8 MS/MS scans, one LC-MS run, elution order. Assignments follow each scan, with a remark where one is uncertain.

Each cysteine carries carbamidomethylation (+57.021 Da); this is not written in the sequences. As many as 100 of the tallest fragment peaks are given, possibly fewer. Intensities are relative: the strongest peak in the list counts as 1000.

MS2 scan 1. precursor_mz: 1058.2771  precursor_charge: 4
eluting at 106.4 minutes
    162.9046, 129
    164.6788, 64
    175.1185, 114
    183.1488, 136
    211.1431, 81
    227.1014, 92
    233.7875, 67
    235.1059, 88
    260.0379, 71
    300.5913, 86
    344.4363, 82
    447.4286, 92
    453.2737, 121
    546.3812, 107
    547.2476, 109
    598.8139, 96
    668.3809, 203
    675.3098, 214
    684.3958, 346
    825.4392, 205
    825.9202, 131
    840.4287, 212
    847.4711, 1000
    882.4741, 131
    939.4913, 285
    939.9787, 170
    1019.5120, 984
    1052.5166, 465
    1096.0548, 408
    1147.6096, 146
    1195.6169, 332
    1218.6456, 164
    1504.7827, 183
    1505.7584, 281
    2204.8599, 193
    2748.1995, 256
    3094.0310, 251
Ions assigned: y1 (175.1185); y7 (847.4711); y9 (1019.5120); y10 (1147.6096); y11 (1218.6456); y14 (1505.7584); b11 (1195.6169); b16²⁺ (825.4392); b18²⁺ (939.4913); b21-NH3²⁺ (1052.5166); int. PL-CO (183.1488); int. PL (211.1431)
Peptide call: KPRPTRAEGSDVANAVLDGADCIMLSGETAKGDYPLEAVR - 90%

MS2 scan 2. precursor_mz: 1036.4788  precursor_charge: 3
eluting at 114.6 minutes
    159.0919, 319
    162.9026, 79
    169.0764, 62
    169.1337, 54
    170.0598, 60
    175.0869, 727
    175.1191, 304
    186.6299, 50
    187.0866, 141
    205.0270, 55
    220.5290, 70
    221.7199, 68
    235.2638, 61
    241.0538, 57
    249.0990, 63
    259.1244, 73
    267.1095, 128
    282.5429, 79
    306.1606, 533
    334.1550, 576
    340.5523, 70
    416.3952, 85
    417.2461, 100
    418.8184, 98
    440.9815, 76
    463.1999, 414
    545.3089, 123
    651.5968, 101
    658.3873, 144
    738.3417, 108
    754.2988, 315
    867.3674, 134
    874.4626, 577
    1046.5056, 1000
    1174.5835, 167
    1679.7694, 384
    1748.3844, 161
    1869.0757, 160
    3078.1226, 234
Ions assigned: y1 (175.1191); y3 (417.2461); y4 (545.3089); y5 (658.3873); y7 (874.4626); y9 (1046.5056); y10 (1174.5835); y15 (1679.7694); b2 (334.1550); b3 (463.1999); a2 (306.1606); int. EH-H2O (249.0990); int. EH (267.1095); immonium W (159.0919)
Peptide call: FWEVISDEHGIDPTGSYQGDSELQLER - 90%

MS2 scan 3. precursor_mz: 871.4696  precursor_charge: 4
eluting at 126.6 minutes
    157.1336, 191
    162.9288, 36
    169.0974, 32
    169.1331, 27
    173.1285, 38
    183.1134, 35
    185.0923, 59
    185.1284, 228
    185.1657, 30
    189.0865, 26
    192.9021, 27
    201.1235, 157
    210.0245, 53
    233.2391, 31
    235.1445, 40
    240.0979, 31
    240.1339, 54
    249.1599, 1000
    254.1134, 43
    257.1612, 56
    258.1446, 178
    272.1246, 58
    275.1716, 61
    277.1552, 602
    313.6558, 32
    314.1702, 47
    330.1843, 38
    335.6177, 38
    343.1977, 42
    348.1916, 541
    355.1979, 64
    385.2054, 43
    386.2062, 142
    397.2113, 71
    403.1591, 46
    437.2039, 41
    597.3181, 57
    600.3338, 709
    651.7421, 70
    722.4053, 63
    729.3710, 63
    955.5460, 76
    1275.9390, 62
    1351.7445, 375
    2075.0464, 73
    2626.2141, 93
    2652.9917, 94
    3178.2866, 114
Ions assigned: y2 (275.1716); y5 (600.3338); y6 (729.3710); y8 (955.5460); y12 (1351.7445); b2 (277.1552); b3 (348.1916); y2-H2O (257.1612); y2-NH3 (258.1446); y3-H2O (386.2062); b3-H2O (330.1843); a2 (249.1599); int. IA-CO (157.1336); int. PA (169.0974); int. TV-CO (173.1285); int. TV-H2O (183.1134); int. IA (185.1284); int. ST (189.0865); int. TV (201.1235); int. PEK (355.1979)
Peptide call: YIAIVSTTVETNDPEKEIKPALDLLEPVEQK - 60% / something else - 40%

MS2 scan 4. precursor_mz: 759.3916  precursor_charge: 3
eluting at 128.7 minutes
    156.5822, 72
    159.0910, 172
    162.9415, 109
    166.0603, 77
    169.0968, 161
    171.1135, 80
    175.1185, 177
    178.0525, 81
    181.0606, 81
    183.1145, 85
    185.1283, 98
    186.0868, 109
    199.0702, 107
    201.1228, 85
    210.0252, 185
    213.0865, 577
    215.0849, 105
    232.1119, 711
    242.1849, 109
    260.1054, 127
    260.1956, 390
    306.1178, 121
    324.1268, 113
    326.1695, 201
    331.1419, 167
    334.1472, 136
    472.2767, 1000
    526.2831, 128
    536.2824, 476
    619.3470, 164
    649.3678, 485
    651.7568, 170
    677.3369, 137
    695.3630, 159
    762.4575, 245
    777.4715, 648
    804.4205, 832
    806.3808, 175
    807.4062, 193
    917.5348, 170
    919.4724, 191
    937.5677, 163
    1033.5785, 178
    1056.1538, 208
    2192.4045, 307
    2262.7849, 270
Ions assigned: y2 (260.1956); y4 (472.2767); y5 (619.3470); y7 (804.4205); b5 (536.2824); b6 (649.3678); b7 (762.4575); y2-H2O (242.1849); int. PDI (326.1695)
Peptide call: LVDHALISMDTYLGQFPDIK - 90%

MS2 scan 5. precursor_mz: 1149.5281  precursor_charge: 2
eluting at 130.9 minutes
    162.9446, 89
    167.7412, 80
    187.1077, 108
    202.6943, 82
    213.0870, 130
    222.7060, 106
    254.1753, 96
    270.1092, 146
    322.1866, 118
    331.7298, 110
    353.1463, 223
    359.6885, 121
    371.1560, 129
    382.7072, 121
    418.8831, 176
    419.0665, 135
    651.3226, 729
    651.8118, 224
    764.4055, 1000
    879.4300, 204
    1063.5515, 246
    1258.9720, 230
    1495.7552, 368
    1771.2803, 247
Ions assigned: y2 (322.1866); y6 (651.3226); y7 (764.4055); y8 (879.4300); y10 (1063.5515); y14 (1495.7552); int. PD (213.0870); int. PDG (270.1092); int. TPDG (371.1560)
Peptide call: STPDGTEDGDFLALDLGGTNFR - 90%

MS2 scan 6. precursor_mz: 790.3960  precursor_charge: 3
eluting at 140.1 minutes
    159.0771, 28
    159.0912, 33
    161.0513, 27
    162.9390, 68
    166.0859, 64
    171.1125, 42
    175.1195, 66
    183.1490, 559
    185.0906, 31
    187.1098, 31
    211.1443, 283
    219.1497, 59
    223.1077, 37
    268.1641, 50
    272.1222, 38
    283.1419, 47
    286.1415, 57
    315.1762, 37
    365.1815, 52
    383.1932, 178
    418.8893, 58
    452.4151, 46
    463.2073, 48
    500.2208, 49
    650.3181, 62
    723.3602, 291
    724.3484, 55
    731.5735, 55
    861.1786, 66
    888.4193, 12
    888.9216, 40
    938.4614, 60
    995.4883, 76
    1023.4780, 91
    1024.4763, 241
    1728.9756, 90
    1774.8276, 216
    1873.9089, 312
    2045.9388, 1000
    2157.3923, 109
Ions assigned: y1 (175.1195); y4 (463.2073); y6 (723.3602); y15 (1774.8276); y16 (1873.9089); y18 (2045.9388); y18²⁺ (1023.4780); b2 (211.1443); a2 (183.1490); int. IG (171.1125); int. PIG (268.1641); int. GDV (272.1222); int. IGD (286.1415); int. PIGD (383.1932)
Peptide call: LPIGDVATQFFADRDLFCAGR - 90%

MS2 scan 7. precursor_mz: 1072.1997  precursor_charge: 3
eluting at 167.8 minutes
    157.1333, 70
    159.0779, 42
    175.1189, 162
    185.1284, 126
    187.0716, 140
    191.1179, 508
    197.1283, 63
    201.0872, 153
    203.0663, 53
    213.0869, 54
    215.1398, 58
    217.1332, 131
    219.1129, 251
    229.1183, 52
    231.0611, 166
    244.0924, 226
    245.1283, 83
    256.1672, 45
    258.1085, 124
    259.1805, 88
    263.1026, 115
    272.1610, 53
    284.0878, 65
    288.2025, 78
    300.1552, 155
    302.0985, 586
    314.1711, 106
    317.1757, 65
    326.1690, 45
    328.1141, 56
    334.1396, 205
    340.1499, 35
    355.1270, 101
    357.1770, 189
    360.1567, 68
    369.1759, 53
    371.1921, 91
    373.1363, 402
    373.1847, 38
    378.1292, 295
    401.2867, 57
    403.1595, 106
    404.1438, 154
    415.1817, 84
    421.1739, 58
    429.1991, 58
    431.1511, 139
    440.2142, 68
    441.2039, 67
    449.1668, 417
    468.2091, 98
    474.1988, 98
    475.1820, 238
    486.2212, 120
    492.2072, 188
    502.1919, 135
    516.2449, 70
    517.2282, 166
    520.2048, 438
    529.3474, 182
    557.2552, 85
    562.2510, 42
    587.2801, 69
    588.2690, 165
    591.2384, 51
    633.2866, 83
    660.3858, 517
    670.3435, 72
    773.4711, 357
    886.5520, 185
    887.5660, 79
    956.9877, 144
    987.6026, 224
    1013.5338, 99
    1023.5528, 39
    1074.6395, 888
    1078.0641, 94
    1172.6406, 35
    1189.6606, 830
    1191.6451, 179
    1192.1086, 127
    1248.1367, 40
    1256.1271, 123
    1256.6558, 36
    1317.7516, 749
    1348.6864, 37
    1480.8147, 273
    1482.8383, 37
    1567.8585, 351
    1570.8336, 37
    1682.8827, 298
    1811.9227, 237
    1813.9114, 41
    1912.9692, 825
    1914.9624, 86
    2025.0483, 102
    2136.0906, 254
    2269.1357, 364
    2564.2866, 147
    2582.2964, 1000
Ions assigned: y1 (175.1189); y2 (288.2025); y3 (401.2867); y4 (529.3474); y5 (660.3858); y6 (773.4711); y7 (886.5520); y8 (987.6026); y9 (1074.6395); y10 (1189.6606); y11 (1317.7516); y12 (1480.8147); y13 (1567.8585); y14 (1682.8827); y15 (1811.9227); y16 (1912.9692); y16²⁺ (956.9877); y17²⁺ (1013.5338); y19 (2269.1357); y21²⁺ (1256.1271); y22 (2582.2964); b2 (219.1129); b3 (334.1396); b4 (449.1668); b5 (520.2048); b6 (633.2866); y10-NH3 (1172.6406); y18-H2O (2136.0906); y22-H2O (2564.2866); b4-H2O (431.1511); b5-H2O (502.1919); a2 (191.1179); a4 (421.1739); a5 (492.2072); int. AI-CO (157.1333); int. DA-CO (159.0779); int. AI (185.1284); int. DA (187.0716); int. LT-H2O (197.1283); int. AE (201.0872); int. DS (203.0663); int. LT (215.1398); int. LD (229.1183); int. DD (231.0611); int. DQ (244.0924); int. AIA (256.1672); int. FD (263.1026); int. DAI (300.1552); int. DDA (302.0985); int. IAE (314.1711); int. LDQ (357.1770); int. DAIA (371.1921); int. FDD (378.1292); int. DDAI (415.1817); int. AELD (429.1991); int. ELDQ (486.2212)
Peptide call: AFDDAIAELDQLTEDSYKDSTLIMQLLR - 99%

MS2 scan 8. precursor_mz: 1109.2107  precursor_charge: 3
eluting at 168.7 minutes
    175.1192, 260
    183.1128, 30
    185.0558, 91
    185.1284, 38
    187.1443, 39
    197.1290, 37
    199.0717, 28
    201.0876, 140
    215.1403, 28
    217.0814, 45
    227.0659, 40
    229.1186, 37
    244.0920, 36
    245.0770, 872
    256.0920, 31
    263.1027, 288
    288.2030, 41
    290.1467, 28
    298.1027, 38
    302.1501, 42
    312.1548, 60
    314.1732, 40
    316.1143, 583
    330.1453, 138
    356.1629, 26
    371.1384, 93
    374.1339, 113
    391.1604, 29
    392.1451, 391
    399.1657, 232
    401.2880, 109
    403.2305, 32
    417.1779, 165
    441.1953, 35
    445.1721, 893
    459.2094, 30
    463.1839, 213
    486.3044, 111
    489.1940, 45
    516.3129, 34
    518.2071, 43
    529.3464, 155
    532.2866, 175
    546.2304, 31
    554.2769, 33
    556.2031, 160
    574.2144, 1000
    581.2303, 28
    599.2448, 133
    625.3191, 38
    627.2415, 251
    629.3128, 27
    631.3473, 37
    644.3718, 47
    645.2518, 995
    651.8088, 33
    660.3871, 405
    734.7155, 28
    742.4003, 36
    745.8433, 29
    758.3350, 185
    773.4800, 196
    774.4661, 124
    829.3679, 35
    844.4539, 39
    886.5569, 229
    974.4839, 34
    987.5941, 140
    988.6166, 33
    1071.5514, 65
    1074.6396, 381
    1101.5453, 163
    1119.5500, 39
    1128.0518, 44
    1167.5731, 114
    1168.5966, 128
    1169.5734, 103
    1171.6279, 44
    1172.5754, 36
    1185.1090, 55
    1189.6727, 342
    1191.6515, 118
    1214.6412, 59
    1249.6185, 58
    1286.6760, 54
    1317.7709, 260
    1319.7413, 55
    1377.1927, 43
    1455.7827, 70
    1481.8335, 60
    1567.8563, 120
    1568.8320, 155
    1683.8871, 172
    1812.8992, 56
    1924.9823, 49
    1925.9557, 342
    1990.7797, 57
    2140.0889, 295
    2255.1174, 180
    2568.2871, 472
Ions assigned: y1 (175.1192); y2 (288.2030); y3 (401.2880); y4 (529.3464); y5 (660.3871); y6 (773.4800); y7 (886.5569); y8 (987.5941); y9 (1074.6396); y10 (1189.6727); y11 (1317.7709); y13 (1567.8563); y16 (1925.9557); y18 (2140.0889); y19 (2255.1174); y19²⁺ (1128.0518); y22 (2568.2871); b3 (330.1453); b4 (445.1721); b5 (574.2144); b6 (645.2518); b7 (758.3350); b8 (829.3679); y19-NH3²⁺ (1119.5500); b5-H2O (556.2031); b6-H2O (627.2415); a3 (302.1501); a4 (417.1779); int. AI (185.1284); int. TL-CO (187.1443); int. TL-H2O (197.1290); int. DT-H2O (199.0717); int. EA (201.0876); int. TL (215.1403); int. DT (217.0814); int. DE-H2O (227.0659); int. LD (229.1186); int. NE (244.0920); int. DE (245.0770); int. FD (263.1027); int. DEA-H2O (298.1027); int. EAI (314.1732); int. DEA (316.1143); int. FDE-H2O (374.1339); int. FDE (392.1451); int. ELDT (459.2094); int. AFDE (463.1839)
Peptide call: (pyro)-QAFDEAIAELDTLNEDSYKDSTLIMQLLR - 99%

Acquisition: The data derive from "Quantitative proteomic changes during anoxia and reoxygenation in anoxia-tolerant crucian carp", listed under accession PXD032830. The proteins underwent trypsin digestion. MS used: Q Exactive.